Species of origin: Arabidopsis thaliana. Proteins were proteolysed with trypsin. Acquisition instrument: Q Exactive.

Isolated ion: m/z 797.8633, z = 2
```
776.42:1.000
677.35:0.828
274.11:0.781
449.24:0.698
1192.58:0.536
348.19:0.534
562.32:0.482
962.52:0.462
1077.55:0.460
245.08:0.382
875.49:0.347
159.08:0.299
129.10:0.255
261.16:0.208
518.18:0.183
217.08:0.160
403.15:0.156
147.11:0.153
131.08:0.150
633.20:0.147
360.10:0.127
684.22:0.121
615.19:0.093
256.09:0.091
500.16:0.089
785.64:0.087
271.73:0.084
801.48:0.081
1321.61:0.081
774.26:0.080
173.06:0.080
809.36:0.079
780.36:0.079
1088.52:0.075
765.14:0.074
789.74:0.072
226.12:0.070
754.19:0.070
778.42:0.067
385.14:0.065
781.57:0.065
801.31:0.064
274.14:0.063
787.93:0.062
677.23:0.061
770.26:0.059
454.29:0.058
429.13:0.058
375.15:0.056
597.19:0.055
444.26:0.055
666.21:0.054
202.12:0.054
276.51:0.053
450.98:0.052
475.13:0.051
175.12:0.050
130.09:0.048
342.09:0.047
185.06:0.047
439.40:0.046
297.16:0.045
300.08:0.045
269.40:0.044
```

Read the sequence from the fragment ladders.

The precursor is at m/z 797.8633, its charge is 2+, and its neutral mass is 1593.712 Da.

y ions in order from the C-terminus, measured from water plus a proton (19.018):
y1 147.11: +128.09 = K
y2 261.16: +114.05 = N
y3 348.19: +87.03 = S
y4 449.24: +101.05 = T
y5 562.32: +113.08 = L/I
y6 677.35: +115.03 = D
y7 776.42: +99.07 = V
y8 875.49: +99.07 = V
y9 962.52: +87.03 = S
y10 1077.55: +115.03 = D
y11 1192.58: +115.03 = D
y12 1321.61: +129.03 = E
Intact peptide (MH+) less the final y ion: 273.11 = a mass that would fit C(+57.02) + L/I, or S + W

We read the b series from the N-terminus, starting from a proton (1.007):
b2 159.08: +158.07 = a mass that would fit A + S, or G + T
b3 274.11: +115.03 = D
b4 403.15: +129.04 = E
b5 518.18: +115.03 = D
b6 633.20: +115.02 = D

Result: {158.07}DEDDSVVDLTSNK, incomplete where a mass is shown. Mass does not tell L from I, so L stands for either.

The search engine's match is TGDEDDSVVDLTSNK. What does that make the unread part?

158.07 = TG (calculated 158.069)
Calculated mass 1593.701 Da; observed 1593.712 Da.

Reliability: 99%
Ions assigned: [(776.42, "y7"), (677.35, "y6"), (274.11, "b3"), (449.24, "y4"), (1192.58, "y11"), (348.19, "y3"), (562.32, "y5"), (962.52, "y9"), (1077.55, "y10"), (245.08, "DE internal"), (875.49, "y8"), (159.08, "b2"), (129.10, "y1-H2O"), (261.16, "y2"), (518.18, "b5"), (217.08, "DE-CO internal"), (403.15, "b4"), (147.11, "y1"), (131.08, "a2"), (633.20, "b6"), (360.10, "DED internal"), (615.19, "b6-H2O"), (256.09, "b3-H2O"), (500.16, "b5-H2O"), (1321.61, "y12"), (173.06, "GD internal"), (385.14, "b4-H2O"), (375.15, "a4"), (475.13, "DEDD internal"), (130.09, "y1-NH3"), (342.09, "DED-H2O internal")]